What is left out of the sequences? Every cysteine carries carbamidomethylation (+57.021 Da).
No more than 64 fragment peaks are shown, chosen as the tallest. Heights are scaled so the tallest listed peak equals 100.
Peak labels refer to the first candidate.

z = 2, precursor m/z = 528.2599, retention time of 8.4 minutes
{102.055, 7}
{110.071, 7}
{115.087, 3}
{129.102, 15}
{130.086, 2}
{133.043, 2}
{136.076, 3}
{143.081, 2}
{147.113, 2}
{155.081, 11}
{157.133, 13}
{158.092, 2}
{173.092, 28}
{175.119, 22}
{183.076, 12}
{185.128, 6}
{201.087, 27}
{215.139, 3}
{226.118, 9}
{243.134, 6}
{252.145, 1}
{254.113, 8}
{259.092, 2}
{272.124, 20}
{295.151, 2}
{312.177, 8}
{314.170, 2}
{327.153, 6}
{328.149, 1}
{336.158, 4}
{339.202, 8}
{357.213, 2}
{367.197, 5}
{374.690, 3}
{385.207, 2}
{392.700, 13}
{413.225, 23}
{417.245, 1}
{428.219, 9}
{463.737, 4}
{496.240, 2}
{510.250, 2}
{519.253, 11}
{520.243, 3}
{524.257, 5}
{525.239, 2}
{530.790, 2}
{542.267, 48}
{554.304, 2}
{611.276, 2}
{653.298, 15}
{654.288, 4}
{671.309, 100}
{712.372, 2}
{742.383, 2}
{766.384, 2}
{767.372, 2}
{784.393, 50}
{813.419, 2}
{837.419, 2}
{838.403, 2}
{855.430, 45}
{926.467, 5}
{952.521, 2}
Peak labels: {"175.12": "y1", "312.18": "y2", "413.23": "y3", "542.27": "y4", "671.31": "y5", "336.16": "y5++", "784.39": "y6", "392.70": "y6++", "855.43": "y7", "428.22": "y7++", "926.47": "y8", "463.74": "y8++", "201.09": "b2", "272.12": "b3", "385.21": "b4", "158.09": "y1-NH3", "295.15": "y2-NH3", "524.26": "y4-H2O", "525.24": "y4-NH3", "653.30": "y5-H2O", "654.29": "y5-NH3", "327.15": "y5-H2O++", "766.38": "y6-H2O", "767.37": "y6-NH3", "837.42": "y7-H2O", "838.40": "y7-NH3", "183.08": "b2-H2O", "254.11": "b3-H2O", "367.20": "b4-H2O", "496.24": "b5-H2O", "102.06": "a1", "173.09": "a2", "357.21": "a4", "519.25": "precursor-H2O++", "115.09": "AA-CO internal", "143.08": "AA internal", "157.13": "AL-CO internal", "185.13": "AL internal", "215.14": "LE-CO internal", "243.13": "LE internal", "259.09": "EE internal", "314.17": "ALE internal", "110.07": "Imm-H"}
Best candidate: EAALEETHR (99%)
Formula: C43H70N14O17 | Calculated monoisotopic mass: 1054.5043 Da | Matched intensity: 88% | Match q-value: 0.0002 | Source protein: Dystrophin (DMD, P11532) | Residues: 2681-2689 | Organism: Homo sapiens

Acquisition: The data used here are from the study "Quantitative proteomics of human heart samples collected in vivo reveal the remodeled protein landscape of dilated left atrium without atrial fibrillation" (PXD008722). Material from Homo sapiens was analysed. Recorded for this sample: material: right atrium biopsy; clinical group: mitral valve regurgitation; fraction: 5. Proteins were proteolysed with trypsin. Recorded with HCD fragmentation (instrument: Q Exactive).